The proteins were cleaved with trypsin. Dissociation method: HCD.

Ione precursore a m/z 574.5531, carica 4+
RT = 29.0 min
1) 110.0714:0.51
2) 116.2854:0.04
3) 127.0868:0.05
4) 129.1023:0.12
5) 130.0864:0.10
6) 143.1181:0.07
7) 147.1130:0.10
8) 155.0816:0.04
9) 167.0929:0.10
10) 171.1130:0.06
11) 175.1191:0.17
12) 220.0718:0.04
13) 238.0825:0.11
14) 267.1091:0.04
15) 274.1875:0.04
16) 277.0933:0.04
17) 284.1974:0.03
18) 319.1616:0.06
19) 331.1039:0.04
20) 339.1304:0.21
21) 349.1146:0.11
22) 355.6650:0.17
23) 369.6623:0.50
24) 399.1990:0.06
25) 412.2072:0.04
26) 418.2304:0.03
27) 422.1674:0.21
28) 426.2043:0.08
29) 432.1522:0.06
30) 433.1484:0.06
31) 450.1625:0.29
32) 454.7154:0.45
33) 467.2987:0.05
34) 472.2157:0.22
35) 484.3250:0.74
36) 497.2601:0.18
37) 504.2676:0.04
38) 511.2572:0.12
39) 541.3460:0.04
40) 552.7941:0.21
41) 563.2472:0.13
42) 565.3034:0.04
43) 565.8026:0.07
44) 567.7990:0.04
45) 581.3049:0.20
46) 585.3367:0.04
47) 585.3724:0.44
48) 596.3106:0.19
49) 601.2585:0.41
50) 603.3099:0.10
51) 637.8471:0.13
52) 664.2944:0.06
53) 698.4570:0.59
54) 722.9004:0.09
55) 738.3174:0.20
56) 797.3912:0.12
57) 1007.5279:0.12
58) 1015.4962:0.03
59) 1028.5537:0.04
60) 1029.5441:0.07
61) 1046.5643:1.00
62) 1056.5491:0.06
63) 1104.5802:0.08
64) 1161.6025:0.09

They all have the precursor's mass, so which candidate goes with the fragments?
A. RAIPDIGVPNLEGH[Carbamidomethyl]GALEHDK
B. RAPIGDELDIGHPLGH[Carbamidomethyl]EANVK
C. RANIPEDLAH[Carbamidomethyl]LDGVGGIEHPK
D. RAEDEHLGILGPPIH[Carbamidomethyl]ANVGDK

D.

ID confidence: 0.90
Fragment matches: 110.0714 -> imm. H, 127.0868 -> internal-GP-CO, 129.1023 -> y1-H2O, 130.0864 -> y1-NH3, 143.1181 -> internal-LG-CO, 147.1130 -> y1, 155.0816 -> internal-GP, 171.1130 -> internal-LG, 267.1091 -> internal-EH, 284.1974 -> internal-LGI, 319.1616 -> y3, 369.6623 -> b6^2, 399.1990 -> y7^2, 418.2304 -> y4, 426.2043 -> b7^2, 454.7154 -> b8^2, 472.2157 -> b4, 504.2676 -> y9^2, 511.2572 -> b9^2, 552.7941 -> y10^2, 567.7990 -> b10^2, 581.3049 -> y11^2, 596.3106 -> b11^2, 601.2585 -> b5, 603.3099 -> y6, 637.8471 -> y12^2, 722.9004 -> y14^2, 738.3174 -> b6, 797.3912 -> y7, 1007.5279 -> y9, 1104.5802 -> y10, 1161.6025 -> y11